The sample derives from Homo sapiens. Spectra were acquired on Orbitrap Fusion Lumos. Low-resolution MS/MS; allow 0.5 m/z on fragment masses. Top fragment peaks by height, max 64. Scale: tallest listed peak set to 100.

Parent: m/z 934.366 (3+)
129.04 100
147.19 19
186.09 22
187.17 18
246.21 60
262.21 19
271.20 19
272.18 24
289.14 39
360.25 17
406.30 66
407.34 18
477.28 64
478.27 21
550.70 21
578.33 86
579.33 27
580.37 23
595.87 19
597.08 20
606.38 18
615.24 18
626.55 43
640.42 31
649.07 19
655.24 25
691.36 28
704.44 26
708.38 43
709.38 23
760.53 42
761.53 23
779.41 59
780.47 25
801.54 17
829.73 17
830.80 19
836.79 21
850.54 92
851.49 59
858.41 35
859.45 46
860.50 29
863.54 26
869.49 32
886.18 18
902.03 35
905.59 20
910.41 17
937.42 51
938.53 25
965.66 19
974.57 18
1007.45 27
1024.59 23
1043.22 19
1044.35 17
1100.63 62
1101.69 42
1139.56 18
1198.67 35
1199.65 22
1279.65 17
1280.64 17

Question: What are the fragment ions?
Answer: y2 +KV (246.21); y3 +C[Carbamidomethyl] (406.30); y4 +A (477.28); y5 +T (578.33); y7 +S[Phospho]L (858.41); y11++ (649.07); b2 +KG (186.09); b7 (708.38); b8 +A (779.41); b9 +A (850.54); b10 +S (937.42); b11 +S (1024.59); b12 +D (1139.56); b23++ (1198.67); y7-H3PO4 (760.53); y8-H3PO4 (859.45); y9-H3PO4 (974.57); b14-H3PO4++ (640.42); b15-H3PO4++ (704.44); y6 or b7-NH3 (691.36); precursor-H3PO4+++ (902.03); y3 isotope (407.34); y4 isotope (478.27); y5 isotope (579.33); b7 isotope (709.38); y7-H3PO4 isotope (761.53); b8 isotope (780.47); b9 isotope (851.49); y8-H3PO4 isotope (860.50); b10 isotope (938.53)

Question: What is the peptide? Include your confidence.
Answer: KGGSYSQAASSDS[Phospho]AQGS[Phospho]DVS[Phospho]LTAC[Carbamidomethyl]KV
Estimated confidence: 90%
Lower-ranked matches: none in contention

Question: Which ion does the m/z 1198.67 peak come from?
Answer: The ion at m/z 1198.67 is b23++, corresponding to the first 23 residues (KGGSYSQAASSDSAQGSDVSLTA), charge 2+.